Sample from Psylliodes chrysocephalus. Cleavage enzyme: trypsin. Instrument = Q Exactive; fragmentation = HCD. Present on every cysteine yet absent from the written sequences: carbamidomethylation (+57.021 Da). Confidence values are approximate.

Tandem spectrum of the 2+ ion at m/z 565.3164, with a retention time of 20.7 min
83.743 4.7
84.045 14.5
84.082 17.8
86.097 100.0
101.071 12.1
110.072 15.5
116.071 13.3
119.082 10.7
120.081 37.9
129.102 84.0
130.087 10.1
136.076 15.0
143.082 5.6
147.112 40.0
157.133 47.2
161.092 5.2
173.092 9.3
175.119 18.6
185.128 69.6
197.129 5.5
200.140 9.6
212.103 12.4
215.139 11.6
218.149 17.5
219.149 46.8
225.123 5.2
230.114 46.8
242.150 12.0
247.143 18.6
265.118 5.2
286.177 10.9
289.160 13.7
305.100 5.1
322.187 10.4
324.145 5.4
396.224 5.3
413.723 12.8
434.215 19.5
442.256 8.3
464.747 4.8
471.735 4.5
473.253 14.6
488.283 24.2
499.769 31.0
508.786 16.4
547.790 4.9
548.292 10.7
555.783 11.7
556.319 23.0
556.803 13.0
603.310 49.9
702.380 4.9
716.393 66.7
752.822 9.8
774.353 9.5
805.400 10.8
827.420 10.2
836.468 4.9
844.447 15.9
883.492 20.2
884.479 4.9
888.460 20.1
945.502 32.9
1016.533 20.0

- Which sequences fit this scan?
  IATQIDGNVAK
ID confidence: secure

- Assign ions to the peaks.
  imm(Q-17) (84.045) | imm(K-17) (84.082) | imm(L/I) (86.097) | imm(Q) (101.071) | y1-18 (129.102) | y1-17 (130.087) | y1 (147.112) | a2 (157.133) | int. AT (173.092) | b2 (185.128) | y2-18 (200.140) | int. TQ-18 (212.103) | y2 (218.149) | int. TQ (230.114) | int. QI (242.150) | b3 (286.177) | b4-18 (396.224) | y8-18^2+ (413.723) | y9-17^2+ (464.747) | y9^2+ (473.253) | y5 (488.283) | y10-18^2+ (499.769) | precursor-17^2+ (556.803) | y6 (603.310) | y7 (716.393) | y8-17 (827.420) | y8 (844.447) | y9 (945.502) | y10 (1016.533)

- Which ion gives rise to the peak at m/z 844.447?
  m/z 844.447, ion y8, the last 8 residues (QIDGNVAK), charge 1+.

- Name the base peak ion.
  The peak at m/z 86.097 comes from imm(L/I), that is, the immonium ion of leucine or isoleucine.

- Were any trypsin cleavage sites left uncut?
  None present.

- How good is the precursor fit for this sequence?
  Error in ppm: +3.9 (calculated m/z 565.3142).